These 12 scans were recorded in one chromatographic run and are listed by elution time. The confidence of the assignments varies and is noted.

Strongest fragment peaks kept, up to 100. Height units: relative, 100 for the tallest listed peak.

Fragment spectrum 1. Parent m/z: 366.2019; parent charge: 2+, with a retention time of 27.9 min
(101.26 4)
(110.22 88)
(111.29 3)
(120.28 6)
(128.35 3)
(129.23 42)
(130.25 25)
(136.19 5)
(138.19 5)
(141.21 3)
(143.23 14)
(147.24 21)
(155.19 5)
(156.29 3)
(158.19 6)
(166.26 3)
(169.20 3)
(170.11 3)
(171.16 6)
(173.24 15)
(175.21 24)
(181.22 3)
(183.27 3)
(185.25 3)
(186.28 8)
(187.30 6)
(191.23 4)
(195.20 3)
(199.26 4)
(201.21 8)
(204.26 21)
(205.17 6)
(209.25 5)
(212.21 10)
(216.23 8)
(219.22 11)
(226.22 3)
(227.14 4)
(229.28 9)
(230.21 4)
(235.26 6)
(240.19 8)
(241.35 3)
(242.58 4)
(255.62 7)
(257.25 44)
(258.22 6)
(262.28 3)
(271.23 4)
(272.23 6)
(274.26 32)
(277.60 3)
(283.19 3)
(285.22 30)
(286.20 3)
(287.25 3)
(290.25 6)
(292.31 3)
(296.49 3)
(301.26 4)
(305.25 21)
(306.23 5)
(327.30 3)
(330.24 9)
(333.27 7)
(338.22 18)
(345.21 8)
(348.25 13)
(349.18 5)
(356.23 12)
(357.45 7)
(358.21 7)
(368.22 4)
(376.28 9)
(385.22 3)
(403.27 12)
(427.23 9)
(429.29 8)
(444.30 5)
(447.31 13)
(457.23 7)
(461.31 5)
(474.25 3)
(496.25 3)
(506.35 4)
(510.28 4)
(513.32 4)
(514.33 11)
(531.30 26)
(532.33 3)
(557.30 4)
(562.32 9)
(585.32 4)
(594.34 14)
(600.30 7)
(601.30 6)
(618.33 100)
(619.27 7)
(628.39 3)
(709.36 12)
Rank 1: not identified

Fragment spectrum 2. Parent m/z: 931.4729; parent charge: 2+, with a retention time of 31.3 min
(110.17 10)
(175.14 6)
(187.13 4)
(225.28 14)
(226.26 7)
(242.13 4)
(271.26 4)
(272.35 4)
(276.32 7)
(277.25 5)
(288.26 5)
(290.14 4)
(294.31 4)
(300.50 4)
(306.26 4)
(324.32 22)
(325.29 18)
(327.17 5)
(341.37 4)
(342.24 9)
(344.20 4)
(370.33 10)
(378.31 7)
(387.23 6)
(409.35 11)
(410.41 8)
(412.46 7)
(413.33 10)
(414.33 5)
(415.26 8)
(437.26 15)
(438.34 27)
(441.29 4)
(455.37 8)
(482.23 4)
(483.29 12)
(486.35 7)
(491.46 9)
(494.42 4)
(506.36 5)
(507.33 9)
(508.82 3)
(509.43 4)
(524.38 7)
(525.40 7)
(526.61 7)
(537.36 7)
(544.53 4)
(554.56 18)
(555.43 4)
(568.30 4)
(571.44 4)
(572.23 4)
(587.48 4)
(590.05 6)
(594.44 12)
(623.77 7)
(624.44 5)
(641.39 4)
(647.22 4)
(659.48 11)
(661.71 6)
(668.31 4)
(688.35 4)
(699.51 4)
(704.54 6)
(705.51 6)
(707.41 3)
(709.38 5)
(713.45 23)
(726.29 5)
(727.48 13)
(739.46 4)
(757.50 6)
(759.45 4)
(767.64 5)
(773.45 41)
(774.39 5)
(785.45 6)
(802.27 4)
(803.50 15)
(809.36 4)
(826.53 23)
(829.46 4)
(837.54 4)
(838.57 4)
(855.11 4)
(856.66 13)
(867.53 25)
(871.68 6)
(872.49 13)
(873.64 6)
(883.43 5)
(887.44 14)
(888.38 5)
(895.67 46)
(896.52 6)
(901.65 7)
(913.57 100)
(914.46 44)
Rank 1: unassigned

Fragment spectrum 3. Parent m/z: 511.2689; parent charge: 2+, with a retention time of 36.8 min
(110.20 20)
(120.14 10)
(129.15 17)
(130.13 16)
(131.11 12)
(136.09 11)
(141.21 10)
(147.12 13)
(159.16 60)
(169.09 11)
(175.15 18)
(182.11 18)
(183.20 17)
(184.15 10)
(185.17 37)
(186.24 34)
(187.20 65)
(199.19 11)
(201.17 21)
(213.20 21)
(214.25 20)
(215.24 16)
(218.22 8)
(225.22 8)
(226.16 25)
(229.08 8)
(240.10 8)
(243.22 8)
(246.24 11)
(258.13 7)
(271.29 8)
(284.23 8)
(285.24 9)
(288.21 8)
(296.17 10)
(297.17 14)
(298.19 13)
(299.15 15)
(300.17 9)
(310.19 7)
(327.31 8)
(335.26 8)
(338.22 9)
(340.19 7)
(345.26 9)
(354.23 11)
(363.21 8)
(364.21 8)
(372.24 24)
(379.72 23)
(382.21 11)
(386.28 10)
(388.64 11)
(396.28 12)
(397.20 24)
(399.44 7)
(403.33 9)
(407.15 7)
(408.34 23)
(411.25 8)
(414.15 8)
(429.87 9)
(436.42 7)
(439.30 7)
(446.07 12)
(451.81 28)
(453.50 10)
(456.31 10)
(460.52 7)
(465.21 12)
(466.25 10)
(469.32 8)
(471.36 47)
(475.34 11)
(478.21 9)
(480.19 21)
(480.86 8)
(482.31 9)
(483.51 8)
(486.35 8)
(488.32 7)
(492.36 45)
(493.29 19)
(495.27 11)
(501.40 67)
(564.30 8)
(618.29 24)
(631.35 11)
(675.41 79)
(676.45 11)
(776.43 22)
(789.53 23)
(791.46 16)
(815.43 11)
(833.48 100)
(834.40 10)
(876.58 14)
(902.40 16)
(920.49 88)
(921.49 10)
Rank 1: TDFVLEAAR
Probability correct: 0.45
Next best: KAQFDDAVK - 0.10
More than one peptide fits the precursor and some of the fragments.
Annotated peaks for the leading candidate: {"y1": 175.15, "y2": 246.24, "y4": 446.07, "y8": 920.49, "b7": 776.43, "y2-NH3": 229.08, "y3-H2O": 299.15, "b2-H2O": 199.19, "imm(F)": 120.14, "y8 M+1": 921.49}

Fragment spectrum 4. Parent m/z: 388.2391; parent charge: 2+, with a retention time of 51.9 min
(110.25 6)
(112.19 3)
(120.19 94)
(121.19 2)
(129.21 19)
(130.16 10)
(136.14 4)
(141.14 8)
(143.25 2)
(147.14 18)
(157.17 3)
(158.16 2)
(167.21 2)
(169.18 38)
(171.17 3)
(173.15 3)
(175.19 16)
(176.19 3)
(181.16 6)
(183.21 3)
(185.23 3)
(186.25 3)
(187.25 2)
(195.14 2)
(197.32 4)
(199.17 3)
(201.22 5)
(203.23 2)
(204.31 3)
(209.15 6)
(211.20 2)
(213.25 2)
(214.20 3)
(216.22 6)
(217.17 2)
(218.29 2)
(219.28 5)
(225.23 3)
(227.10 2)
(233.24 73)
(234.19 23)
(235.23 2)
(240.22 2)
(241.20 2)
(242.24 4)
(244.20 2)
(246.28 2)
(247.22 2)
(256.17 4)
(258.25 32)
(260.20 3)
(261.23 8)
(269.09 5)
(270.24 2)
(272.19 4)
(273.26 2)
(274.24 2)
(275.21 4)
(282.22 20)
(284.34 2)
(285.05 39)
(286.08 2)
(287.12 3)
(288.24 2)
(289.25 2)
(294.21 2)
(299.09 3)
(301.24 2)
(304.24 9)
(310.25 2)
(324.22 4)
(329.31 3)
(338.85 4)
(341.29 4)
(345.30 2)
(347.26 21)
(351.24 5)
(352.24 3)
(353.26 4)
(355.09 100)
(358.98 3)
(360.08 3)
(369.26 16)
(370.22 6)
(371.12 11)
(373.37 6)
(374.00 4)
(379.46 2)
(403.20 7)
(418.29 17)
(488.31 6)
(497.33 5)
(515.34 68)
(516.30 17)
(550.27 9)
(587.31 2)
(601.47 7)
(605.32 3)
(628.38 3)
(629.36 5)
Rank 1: FLPALSK
Probability correct: 0.95
Annotated peaks: {"y1": 147.14, "y2": 234.19, "y3": 347.26, "y4": 418.29, "y5": 515.34, "y5²⁺": 258.25, "y6": 628.38, "b2": 261.23, "b6": 629.36, "y1-H2O": 129.21, "y5-H2O": 497.33, "a2": 233.24, "y5 M+1": 516.30}

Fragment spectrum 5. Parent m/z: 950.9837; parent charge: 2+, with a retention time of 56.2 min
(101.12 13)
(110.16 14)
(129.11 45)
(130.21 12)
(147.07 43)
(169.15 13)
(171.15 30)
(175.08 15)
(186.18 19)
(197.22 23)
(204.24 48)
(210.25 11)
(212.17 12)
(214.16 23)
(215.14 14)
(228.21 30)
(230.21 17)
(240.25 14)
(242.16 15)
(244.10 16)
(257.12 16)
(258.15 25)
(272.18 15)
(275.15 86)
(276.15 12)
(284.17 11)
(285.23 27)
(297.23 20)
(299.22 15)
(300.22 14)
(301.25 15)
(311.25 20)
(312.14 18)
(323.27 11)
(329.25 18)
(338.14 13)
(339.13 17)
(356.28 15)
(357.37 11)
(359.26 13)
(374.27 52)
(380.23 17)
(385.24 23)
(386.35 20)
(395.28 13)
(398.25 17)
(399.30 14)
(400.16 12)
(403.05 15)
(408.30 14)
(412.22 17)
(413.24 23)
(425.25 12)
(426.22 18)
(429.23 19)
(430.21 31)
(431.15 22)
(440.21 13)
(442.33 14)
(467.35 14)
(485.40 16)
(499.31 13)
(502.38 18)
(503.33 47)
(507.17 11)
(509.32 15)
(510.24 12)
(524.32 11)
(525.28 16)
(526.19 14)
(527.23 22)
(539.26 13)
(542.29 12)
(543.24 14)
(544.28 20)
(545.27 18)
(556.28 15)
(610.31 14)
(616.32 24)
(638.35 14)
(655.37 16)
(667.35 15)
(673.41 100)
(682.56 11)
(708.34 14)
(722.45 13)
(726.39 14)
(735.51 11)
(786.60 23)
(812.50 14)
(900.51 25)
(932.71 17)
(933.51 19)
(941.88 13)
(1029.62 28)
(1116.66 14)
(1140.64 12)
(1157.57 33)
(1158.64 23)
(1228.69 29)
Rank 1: unidentified

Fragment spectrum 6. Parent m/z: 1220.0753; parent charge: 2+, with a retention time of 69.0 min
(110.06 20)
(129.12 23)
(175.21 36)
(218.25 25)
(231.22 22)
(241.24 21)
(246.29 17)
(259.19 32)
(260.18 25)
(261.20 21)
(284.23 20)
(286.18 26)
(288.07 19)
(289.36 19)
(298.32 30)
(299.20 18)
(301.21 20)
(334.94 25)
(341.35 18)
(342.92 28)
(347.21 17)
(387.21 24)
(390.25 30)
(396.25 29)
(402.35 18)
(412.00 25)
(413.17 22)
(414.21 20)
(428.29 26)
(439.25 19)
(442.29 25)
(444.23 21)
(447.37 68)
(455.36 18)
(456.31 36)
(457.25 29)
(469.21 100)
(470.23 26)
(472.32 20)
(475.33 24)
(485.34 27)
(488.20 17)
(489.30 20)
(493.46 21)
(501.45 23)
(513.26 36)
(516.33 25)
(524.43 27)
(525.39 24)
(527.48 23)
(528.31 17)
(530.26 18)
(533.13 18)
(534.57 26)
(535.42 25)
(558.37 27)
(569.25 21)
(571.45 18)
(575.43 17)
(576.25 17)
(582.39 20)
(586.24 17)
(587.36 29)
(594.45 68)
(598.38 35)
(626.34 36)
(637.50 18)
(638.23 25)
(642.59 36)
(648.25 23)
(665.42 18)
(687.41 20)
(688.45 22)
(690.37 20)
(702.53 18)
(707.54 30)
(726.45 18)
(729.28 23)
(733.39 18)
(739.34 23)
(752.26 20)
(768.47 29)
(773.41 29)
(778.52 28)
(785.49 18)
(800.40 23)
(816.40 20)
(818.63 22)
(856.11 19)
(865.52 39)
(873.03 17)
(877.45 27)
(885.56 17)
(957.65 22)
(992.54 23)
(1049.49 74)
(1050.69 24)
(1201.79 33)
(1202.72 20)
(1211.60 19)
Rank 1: none found

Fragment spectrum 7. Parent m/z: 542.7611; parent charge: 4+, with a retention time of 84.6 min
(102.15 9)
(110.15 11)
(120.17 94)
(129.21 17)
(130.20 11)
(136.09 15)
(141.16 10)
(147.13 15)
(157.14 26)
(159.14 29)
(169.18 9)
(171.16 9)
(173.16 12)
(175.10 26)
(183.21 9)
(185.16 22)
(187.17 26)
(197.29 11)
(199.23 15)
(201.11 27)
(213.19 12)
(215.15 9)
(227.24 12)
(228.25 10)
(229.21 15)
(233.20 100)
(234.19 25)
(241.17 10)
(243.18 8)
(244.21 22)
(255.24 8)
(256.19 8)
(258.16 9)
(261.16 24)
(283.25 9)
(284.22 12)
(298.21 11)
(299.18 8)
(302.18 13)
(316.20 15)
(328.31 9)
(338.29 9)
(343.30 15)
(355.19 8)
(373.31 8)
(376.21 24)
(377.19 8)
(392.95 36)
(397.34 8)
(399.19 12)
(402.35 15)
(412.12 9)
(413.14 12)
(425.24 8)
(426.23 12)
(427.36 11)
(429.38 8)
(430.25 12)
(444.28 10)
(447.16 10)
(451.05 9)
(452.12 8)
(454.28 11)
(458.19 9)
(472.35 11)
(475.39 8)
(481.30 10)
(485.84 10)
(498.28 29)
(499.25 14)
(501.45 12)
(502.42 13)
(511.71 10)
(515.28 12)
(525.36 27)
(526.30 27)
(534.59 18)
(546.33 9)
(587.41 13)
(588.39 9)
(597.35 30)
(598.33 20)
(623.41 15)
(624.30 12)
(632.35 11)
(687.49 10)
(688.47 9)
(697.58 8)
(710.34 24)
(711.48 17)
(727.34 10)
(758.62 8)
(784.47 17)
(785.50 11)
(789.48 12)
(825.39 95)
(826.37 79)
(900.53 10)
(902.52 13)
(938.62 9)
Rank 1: none found

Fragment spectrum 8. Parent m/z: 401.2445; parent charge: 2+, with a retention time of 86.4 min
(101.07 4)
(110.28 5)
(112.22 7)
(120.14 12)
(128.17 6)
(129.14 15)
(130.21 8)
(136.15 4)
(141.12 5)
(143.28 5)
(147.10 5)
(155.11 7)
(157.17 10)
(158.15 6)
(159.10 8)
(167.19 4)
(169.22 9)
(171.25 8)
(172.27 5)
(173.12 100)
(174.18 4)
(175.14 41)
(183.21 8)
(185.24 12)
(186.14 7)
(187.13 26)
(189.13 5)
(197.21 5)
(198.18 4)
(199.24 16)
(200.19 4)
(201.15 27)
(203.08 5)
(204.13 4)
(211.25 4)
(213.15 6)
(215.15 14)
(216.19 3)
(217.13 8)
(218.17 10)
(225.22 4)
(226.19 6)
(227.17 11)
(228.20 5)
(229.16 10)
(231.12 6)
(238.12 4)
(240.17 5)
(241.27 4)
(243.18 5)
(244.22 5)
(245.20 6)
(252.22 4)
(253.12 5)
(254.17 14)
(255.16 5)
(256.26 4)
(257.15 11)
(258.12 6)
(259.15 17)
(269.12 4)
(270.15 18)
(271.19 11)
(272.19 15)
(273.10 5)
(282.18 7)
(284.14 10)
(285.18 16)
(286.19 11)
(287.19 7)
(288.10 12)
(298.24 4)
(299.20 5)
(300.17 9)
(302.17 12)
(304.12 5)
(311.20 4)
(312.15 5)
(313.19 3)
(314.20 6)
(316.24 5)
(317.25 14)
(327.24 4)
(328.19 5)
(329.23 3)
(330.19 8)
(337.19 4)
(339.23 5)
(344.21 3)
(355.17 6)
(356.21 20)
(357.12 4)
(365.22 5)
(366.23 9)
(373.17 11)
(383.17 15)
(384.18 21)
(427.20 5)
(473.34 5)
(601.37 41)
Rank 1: no peptide assigned

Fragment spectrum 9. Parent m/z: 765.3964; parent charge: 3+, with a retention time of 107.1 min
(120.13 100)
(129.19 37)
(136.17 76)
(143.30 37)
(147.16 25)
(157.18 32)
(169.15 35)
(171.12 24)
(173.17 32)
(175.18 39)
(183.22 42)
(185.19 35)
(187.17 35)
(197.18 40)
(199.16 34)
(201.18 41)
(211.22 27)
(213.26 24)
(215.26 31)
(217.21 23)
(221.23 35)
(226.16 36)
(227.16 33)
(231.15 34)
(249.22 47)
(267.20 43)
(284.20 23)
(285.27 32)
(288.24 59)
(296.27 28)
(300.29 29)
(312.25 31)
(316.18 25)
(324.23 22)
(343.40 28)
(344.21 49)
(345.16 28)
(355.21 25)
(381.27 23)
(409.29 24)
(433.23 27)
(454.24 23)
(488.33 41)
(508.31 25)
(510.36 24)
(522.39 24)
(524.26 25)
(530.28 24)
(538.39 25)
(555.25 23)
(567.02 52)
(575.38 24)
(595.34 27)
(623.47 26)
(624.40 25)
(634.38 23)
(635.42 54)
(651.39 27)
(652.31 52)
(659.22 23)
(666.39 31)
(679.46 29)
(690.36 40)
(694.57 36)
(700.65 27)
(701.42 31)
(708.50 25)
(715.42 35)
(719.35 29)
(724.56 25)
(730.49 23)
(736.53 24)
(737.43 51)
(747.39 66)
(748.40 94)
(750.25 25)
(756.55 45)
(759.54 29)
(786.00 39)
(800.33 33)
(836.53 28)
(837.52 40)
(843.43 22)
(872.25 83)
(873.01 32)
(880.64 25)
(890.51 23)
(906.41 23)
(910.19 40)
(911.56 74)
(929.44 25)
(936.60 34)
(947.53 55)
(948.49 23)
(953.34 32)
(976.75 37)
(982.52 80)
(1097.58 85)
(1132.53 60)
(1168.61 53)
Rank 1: ISDLEYAVRDANFNSIPITR
Probability correct: 0.40
Annotated peaks: {"y1": 175.18, "y5²⁺": 300.29, "y7": 800.33, "y8": 947.53, "y10": 1132.53, "y10²⁺": 567.02, "b2": 201.18, "b3": 316.18, "b9²⁺": 524.26, "b17²⁺": 953.34, "y8-H2O": 929.44, "a2": 173.17, "a3": 288.24, "a5": 530.28, "parent-H2O³⁺": 759.54, "imm(F)": 120.13, "imm(Y)": 136.17, "y8 M+1": 948.49}

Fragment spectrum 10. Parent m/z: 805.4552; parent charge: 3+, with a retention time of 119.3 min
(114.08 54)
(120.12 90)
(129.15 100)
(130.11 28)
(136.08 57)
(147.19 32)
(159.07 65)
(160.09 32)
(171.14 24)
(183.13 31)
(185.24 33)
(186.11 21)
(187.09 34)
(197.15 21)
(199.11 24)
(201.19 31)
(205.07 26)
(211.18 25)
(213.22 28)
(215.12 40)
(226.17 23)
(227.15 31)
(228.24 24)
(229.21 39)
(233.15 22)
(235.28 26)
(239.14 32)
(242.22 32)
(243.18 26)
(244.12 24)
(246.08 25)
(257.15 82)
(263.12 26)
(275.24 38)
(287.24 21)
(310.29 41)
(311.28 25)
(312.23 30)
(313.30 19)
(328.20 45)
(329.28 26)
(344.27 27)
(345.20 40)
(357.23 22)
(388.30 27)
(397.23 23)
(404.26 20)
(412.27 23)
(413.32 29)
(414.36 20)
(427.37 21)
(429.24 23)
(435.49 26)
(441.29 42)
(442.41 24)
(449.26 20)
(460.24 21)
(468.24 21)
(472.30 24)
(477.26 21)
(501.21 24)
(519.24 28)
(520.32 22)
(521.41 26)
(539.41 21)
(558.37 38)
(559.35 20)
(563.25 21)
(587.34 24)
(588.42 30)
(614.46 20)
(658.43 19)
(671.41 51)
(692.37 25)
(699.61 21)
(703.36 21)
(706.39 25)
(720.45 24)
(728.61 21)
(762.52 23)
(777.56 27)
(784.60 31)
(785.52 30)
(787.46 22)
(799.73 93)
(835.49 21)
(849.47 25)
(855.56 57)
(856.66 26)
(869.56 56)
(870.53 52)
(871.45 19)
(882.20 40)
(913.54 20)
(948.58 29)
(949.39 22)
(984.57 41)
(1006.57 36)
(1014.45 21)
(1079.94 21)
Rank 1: unknown

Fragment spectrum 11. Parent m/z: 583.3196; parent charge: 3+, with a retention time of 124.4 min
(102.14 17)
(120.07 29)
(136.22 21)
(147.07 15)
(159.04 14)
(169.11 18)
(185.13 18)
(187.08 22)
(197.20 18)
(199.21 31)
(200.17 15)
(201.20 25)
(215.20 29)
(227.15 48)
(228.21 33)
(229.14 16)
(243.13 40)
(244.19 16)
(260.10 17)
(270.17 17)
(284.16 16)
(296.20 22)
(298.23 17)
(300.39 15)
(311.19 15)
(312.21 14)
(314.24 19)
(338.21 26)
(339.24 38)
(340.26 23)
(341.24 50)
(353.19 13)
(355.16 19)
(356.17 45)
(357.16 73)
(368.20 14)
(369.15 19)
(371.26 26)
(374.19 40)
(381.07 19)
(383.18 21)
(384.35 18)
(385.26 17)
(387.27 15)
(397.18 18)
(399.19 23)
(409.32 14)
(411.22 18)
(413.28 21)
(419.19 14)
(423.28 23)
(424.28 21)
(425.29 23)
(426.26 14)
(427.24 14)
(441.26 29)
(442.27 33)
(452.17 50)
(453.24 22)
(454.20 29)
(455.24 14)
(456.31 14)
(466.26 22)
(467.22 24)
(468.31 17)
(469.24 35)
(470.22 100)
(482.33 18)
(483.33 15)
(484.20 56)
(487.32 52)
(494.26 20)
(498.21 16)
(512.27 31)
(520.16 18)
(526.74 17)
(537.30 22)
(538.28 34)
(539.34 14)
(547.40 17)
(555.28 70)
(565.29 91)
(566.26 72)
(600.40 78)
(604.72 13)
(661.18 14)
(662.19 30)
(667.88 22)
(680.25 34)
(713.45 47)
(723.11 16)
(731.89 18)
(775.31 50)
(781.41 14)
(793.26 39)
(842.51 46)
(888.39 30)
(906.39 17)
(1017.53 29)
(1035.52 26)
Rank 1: no reliable match

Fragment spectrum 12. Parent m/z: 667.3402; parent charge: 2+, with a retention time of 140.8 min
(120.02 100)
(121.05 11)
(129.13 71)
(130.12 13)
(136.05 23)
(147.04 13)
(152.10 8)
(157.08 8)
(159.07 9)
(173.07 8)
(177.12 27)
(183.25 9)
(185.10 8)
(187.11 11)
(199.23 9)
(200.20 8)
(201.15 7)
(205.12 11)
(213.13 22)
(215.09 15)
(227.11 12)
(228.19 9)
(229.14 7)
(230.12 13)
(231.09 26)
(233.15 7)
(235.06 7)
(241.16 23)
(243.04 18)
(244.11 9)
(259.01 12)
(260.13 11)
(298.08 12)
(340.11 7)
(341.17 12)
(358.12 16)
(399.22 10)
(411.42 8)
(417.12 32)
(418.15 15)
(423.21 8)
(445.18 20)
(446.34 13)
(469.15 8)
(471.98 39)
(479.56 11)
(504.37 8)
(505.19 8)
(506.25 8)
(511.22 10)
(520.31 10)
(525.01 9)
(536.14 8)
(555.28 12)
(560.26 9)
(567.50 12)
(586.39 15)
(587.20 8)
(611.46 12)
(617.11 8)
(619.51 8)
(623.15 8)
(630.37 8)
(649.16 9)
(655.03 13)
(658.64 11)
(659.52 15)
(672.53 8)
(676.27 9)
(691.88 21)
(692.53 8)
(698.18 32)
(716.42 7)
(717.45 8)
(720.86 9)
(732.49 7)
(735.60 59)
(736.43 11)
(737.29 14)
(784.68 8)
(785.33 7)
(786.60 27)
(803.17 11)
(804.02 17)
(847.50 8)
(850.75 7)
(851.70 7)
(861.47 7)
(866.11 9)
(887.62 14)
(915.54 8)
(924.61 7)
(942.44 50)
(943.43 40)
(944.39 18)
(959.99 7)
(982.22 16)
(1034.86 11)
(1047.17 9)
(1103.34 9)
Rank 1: unknown

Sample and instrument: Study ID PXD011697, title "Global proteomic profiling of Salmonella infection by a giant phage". Sample species: Salmonella phage SPN3US. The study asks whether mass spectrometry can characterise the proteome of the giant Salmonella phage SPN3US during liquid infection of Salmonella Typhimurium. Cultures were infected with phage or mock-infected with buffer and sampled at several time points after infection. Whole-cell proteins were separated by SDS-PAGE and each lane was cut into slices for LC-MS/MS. Experimental condition: material: cells; medium: M9CA medium with glucose. Digestion was done with trypsin. Note that the instrument was Orbitrap Fusion Lumos. Fragment m/z values are accurate only to about 0.5.